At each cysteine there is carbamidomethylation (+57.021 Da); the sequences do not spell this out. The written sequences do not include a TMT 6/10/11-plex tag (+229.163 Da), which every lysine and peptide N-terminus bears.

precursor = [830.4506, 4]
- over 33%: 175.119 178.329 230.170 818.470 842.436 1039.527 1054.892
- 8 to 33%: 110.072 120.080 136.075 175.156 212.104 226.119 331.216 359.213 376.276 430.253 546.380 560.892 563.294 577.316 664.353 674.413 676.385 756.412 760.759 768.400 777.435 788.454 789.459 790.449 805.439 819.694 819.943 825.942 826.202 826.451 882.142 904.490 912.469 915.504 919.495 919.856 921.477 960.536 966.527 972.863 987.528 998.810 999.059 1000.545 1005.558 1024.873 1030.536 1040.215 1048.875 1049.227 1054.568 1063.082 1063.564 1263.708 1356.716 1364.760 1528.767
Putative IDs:
#1 EAFSLFDKDGDGTITTKELGTVMR (99%)
Mods: only the fixed ones
Chemical formula: C138[13C]12H243N32[15N]3O46S
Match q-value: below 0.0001
Protein's organism: Homo sapiens
Fragment matches: F immonium 120.080, y(1) 175.119, intact tag 230.170, a(1) 331.216, b(1) 359.213, b(2) 430.253, y(5) 563.294, b(3) 577.316, b(4) 664.353, y(6) 676.385, b(9)^2 756.412, y(17)^3 760.759, b(5) 777.435, y(7) 805.439, y(13)^2 818.470, p-H2O^4 825.942, p-NH3^4 826.202, p-NH3^4 M+1 826.451, b(11)^2 842.436, y(15)^2 904.490, b(13)-H2O^2 912.469, b(19)^3 919.495, b(13)^2 921.477, y(23)^3 987.528, b(7) 1039.527, y(9) 1263.708, y(10) 1364.760

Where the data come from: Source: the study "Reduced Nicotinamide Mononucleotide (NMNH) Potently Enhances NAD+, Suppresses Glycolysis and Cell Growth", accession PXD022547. Sample species: Homo sapiens. Sample details: material: cultured cells. The digesting enzyme was trypsin. Acquisition details: instrument Orbitrap Fusion Lumos, fragmentation HCD.